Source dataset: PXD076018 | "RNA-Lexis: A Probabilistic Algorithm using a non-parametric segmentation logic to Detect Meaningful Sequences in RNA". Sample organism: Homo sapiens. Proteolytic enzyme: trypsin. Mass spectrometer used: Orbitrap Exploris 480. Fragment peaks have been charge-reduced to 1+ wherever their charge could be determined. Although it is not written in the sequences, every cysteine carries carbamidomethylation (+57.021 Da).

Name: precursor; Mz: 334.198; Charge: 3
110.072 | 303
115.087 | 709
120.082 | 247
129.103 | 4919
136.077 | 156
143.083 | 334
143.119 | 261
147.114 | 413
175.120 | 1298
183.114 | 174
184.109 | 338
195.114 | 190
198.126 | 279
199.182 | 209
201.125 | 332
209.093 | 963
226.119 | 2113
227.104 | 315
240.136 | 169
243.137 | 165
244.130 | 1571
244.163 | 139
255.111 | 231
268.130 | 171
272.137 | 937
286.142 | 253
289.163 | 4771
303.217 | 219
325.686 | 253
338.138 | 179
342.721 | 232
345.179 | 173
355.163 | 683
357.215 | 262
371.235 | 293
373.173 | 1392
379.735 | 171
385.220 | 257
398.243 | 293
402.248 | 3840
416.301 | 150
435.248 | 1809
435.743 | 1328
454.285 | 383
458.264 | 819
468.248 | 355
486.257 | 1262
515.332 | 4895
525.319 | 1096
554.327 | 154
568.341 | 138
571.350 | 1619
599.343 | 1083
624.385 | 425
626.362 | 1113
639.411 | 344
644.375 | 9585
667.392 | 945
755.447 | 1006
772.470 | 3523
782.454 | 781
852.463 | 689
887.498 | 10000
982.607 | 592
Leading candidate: IDKELINR
Certainty: 99%
Calculated mass: 999.5713 Da | Matched intensity: 73% | Backbone bonds with an ion: 7 of 7 | Order not fixed by the main ion series: none
Labelled peaks: 175.120 -> y1, 201.125 -> a2, 243.137 -> int(EL), 244.130 -> int(DK), 272.137 -> y2-NH3, 289.163 -> y2, 355.163 -> int(DKE-H2O), 357.215 -> b3, 373.173 -> int(DKE), 385.220 -> y3-NH3, 402.248 -> y3, 435.248 -> y7-H2O++, 435.743 -> y7-NH3++, 458.264 -> a4, 468.248 -> b4-H2O, 486.257 -> b4, 515.332 -> y4, 571.350 -> a5, 599.343 -> b5, 626.362 -> y5-H2O, 644.375 -> y5, 755.447 -> y6-NH3, 772.470 -> y6, 887.498 -> y7